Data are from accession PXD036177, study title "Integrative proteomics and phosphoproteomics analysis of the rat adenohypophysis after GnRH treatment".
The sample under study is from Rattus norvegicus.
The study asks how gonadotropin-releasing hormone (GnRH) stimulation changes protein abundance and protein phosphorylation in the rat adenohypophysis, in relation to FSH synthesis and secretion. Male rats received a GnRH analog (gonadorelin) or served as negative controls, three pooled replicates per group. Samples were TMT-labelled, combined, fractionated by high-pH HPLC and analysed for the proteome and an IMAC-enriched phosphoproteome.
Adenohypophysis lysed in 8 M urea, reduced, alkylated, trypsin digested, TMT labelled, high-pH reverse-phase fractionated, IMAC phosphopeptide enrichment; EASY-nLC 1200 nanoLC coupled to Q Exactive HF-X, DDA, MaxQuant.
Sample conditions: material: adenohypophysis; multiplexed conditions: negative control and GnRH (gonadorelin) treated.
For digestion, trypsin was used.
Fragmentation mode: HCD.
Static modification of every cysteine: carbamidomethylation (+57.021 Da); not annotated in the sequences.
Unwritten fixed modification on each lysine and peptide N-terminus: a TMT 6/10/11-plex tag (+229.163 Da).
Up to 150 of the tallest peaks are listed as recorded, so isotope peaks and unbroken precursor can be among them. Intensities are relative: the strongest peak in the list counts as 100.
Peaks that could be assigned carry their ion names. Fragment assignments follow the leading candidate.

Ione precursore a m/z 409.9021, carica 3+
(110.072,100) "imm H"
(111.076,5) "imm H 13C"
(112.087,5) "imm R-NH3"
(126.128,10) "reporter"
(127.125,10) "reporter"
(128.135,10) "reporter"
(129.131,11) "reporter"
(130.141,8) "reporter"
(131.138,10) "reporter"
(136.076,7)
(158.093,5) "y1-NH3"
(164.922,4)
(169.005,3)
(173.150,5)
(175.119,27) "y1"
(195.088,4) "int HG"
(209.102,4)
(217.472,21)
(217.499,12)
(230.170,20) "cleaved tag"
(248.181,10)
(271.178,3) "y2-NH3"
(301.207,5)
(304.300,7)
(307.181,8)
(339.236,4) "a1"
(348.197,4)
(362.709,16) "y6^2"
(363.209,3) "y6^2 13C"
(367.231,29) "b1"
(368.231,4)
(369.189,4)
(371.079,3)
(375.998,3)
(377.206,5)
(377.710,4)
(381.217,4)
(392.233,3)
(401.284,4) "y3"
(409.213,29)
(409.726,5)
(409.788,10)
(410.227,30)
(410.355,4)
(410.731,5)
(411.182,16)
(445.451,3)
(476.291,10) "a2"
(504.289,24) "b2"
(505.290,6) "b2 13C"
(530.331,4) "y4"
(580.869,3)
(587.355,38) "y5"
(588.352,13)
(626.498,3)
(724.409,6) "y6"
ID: HHHGELLR - 0.99
Mass error: +0.8 ppm | Explained intensity: 61% | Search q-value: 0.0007 | Order taken from the database: none